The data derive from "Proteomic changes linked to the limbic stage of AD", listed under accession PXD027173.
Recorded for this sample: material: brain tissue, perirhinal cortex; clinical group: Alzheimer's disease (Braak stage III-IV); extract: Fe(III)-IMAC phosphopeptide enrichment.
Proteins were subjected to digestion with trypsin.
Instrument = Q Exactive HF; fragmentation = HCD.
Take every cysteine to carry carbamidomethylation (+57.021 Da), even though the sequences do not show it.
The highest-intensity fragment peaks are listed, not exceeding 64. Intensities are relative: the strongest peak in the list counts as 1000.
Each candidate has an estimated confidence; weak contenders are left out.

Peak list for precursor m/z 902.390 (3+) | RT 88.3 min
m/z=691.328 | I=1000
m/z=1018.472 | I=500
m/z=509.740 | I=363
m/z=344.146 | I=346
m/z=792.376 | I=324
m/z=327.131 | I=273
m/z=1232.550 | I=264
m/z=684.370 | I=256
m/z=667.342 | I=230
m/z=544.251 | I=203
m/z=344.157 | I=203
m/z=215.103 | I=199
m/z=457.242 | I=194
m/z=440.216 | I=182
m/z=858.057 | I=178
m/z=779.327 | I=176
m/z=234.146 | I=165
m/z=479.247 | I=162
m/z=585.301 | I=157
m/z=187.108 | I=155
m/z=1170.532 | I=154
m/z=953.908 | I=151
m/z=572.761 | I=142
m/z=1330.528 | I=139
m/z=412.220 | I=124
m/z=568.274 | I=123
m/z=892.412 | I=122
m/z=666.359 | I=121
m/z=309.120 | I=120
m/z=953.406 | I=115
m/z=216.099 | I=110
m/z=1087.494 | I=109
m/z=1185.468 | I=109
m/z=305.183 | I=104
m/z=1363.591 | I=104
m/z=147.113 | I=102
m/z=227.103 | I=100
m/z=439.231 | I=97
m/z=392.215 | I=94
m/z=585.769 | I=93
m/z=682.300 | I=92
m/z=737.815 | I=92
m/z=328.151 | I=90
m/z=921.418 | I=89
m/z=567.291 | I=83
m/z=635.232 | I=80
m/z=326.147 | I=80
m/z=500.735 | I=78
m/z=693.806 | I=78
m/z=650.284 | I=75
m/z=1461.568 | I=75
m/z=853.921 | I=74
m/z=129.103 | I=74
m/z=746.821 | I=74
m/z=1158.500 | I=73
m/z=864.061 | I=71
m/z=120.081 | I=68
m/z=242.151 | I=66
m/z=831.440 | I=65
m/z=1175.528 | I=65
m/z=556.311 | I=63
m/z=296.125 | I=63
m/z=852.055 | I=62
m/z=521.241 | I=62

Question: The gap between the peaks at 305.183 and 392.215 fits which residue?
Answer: The separation is 87.032, consistent with serine (S) at residue mass 87.032.

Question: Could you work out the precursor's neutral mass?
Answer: 2704.148 Da, obtained as 3 × (m/z − 1.00728).

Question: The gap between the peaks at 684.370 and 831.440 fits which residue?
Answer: The gap amounts to 147.070; the matching residue is phenylalanine (F) at residue mass 147.068.

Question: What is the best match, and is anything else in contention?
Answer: QSQIQVFEDGADTTS[Phospho]PETPDSSASK
Confidence: 98%
Also possible: none

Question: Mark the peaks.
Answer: [(120.08, "immonium F"), (129.10, "y1-18"), (147.11, "y1"), (216.10, "b2"), (227.10, "int. PE"), (234.15, "y2"), (242.15, "int. QI"), (305.18, "y3"), (326.15, "b3-18"), (327.13, "b3-17"), (328.15, "int. PET"), (344.16, "b3"), (392.22, "y4"), (439.23, "b4-18"), (440.22, "b4-17"), (457.24, "b4"), (479.25, "y5"), (500.74, "y10-18^2+"), (509.74, "y10^2+"), (544.25, "y11-98^2+"), (567.29, "b5-18"), (568.27, "b5-17"), (585.30, "b5"), (666.36, "b6-18"), (667.34, "b6-17"), (684.37, "b6"), (691.33, "y7"), (792.38, "y8"), (831.44, "b7"), (921.42, "y9"), (1018.47, "y10"), (1087.49, "y11-98"), (1185.47, "y11")]

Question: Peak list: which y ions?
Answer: y1, y2, y3, y4, y5, y7, y8, y9, y10 and y11.

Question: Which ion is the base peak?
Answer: m/z 691.328 corresponds to y7, i.e. the last 7 residues (PDSSASK), charge 1+.

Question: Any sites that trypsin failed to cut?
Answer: None were missed.

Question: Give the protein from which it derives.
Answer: Dynactin subunit 1 (DCTN1, Q14203), residues 91 to 115.